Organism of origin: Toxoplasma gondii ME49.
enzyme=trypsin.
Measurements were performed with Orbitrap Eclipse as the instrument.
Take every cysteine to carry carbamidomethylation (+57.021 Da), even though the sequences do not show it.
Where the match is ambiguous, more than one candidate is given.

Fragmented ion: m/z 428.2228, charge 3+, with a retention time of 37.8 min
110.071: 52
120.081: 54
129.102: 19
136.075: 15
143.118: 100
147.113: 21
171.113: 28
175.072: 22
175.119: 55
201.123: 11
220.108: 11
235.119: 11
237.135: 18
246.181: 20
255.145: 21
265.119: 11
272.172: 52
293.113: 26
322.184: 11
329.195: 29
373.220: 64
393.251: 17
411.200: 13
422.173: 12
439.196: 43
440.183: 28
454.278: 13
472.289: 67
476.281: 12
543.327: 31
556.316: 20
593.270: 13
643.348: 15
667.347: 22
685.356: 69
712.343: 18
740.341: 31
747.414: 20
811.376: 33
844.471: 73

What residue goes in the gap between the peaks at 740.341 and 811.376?
A difference of 71.035 is observed; it matches alanine (A), residue mass 71.037.

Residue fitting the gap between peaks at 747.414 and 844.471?
The separation is 97.057, consistent with proline (P) at residue mass 97.053.

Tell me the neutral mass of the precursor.
1281.647 Da, calculated as (m/z − 1.00728) × 3.

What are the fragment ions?
* 175.119 = y1 +R
* 272.172 = y2 +P
* 373.220 = y3 +T
* 472.289 = y4 +V
* 543.327 = y5 +A
* 747.414 = y7 +GF
* 844.471 = y8 +P
* 439.196 = b4
* 593.270 = b6 +PG
* 740.341 = b7 +F
* 811.376 = b8 +A
* 255.145 = y2-NH3
* 454.278 = y4-H2O
* 175.072 = a2
* 411.200 = a4
* 712.343 = a7
* 143.118 = internal AV-CO
* 171.113 = internal AV
* 201.123 = internal VT
* 235.119 = internal HP
* 237.135 = internal VH
* 110.071 = imm. H
* 120.081 = imm. F

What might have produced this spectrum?
DSVHPGFAVTPR, probability 0.99

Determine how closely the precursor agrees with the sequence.
The theoretical m/z is 428.2228, which gives an error of 0.0 ppm.

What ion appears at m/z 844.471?
The peak at m/z 844.471 belongs to y8, i.e. the last 8 residues (PGFAVTPR), charge 1+.

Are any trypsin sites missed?
The peptide contains none.

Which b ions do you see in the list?
b4, b6, b7 and b8.